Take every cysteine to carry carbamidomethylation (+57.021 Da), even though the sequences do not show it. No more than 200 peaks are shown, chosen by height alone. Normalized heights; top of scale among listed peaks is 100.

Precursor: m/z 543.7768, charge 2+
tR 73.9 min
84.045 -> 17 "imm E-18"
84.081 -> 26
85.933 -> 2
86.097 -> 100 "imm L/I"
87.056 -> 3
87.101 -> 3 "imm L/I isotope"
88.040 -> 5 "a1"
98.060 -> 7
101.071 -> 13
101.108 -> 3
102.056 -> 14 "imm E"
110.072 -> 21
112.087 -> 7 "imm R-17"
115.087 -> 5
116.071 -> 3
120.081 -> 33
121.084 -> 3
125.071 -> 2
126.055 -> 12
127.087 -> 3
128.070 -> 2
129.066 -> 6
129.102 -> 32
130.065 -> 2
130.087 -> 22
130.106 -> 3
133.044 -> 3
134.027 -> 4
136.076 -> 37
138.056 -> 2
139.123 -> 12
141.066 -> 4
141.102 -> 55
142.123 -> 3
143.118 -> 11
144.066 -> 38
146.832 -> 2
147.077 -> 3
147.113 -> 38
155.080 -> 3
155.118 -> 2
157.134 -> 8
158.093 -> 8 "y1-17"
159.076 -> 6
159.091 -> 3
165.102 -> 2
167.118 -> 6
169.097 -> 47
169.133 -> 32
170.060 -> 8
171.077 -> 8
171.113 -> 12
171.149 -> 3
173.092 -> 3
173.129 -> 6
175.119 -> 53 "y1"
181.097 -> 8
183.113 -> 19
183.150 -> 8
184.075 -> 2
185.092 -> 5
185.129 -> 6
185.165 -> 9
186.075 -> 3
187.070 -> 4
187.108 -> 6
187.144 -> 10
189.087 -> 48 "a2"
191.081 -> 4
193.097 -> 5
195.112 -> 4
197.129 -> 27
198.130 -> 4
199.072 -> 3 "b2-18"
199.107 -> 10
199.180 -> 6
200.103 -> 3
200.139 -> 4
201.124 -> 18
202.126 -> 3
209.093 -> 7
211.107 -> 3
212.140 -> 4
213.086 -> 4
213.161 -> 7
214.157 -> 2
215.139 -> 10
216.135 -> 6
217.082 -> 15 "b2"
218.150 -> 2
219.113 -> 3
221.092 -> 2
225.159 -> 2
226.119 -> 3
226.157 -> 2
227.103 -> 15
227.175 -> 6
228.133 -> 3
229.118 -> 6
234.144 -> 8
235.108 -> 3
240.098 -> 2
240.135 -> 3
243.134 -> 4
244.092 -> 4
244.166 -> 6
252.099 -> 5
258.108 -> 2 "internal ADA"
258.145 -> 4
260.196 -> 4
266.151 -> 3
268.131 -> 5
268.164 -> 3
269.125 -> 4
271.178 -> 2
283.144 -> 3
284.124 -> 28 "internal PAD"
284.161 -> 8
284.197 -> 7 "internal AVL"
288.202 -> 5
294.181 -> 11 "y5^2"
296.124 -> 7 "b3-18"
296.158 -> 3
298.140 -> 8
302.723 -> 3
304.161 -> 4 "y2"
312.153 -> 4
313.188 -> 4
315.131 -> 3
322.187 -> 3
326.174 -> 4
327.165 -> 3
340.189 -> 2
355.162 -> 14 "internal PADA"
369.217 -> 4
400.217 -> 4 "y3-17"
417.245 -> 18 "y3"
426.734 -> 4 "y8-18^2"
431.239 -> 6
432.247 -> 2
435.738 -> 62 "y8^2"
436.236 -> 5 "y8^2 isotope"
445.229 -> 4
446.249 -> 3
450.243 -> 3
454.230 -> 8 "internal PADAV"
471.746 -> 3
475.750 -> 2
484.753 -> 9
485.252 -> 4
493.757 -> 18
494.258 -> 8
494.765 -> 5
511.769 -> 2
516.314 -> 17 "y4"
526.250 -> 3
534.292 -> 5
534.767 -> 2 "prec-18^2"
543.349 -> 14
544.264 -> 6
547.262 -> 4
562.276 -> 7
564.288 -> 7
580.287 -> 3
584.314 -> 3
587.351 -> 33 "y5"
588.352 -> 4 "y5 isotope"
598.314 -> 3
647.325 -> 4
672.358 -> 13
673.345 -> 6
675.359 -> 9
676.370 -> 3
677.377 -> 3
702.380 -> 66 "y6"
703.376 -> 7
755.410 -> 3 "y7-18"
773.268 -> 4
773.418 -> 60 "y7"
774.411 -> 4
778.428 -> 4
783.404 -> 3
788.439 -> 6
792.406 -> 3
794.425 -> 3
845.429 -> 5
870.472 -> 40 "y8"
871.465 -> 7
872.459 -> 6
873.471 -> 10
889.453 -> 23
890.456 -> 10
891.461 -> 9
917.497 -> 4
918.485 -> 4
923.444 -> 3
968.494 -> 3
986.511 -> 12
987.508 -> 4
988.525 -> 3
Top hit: DTPADAVLER
Match probability: 99%
Other contenders: none
Modifications: none
Chemical formula: C45H75N13O18
Precursor error: +3.4 ppm
Share of listed intensity explained: 35%
Backbone bonds with an ion: 8 of 9
Protein: Large ribosomal subunit protein uL24m (mrpl-24, P91353)
Stretches of unproven order: D1-T2

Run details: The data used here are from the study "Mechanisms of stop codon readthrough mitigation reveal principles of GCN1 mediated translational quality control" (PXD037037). Species listed for the study: Caenorhabditis elegans and Homo sapiens. The proteins had been digested by trypsin. Peptides were fragmented with HCD and the spectra were recorded on Q Exactive HF.